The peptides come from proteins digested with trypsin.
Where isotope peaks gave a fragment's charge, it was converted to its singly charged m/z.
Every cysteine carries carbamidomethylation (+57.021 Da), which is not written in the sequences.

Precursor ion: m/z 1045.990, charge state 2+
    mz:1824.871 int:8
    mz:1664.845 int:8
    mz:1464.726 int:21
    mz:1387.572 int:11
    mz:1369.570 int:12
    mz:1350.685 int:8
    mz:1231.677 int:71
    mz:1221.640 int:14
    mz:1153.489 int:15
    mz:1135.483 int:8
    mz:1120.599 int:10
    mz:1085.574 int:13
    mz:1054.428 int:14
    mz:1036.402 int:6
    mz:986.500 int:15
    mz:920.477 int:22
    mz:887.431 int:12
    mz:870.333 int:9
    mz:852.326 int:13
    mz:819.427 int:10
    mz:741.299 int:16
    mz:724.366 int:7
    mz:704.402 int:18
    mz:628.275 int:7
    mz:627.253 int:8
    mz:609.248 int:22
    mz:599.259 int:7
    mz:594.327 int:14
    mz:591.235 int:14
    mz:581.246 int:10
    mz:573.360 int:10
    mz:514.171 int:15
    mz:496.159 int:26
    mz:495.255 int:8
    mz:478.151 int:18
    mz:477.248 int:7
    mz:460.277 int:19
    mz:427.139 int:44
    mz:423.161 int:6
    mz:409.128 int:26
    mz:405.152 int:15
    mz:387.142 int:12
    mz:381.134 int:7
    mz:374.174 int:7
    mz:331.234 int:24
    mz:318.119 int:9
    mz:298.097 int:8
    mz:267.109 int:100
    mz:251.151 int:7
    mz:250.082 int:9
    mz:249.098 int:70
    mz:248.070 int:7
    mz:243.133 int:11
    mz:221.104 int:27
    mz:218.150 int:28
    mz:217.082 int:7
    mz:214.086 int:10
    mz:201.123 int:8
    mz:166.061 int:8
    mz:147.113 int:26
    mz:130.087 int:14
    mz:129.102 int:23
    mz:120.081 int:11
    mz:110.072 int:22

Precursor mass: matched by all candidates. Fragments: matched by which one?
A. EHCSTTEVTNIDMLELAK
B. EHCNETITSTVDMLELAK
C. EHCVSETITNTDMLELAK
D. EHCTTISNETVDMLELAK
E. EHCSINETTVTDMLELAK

The answer is EHCSINETTVTDMLELAK, option E. Series b and y, matched ions: 13 for A, 12 for B, 13 for C, 12 for D and 20 for E.

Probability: 99%
Fragment assignments: 147.11 y1; 218.15 y2; 331.23 y3; 460.28 y4; 573.36 y5; 704.40 y6; 819.43 y7; 920.48 y8; 1120.60 y10; 1221.64 y11; 1350.69 y12; 1464.73 y13; 1664.85 y15; 1824.87 y16; 267.11 b2; 427.14 b3; 514.17 b4; 627.25 b5; 741.30 b6; 1387.57 b12; 129.10 y1-18; 130.09 y1-17; 201.12 y2-17; 249.10 b2-18; 409.13 b3-18; 496.16 b4-18; 609.25 b5-18; 852.33 b7-18; 1054.43 b9-18; 1153.49 b10-18; 1369.57 b12-18; 599.26 a5; 217.08 TD internal; 243.13 LE internal; 248.07 CS internal; 298.10 HC internal; 374.17 MLE internal; 110.07 imm H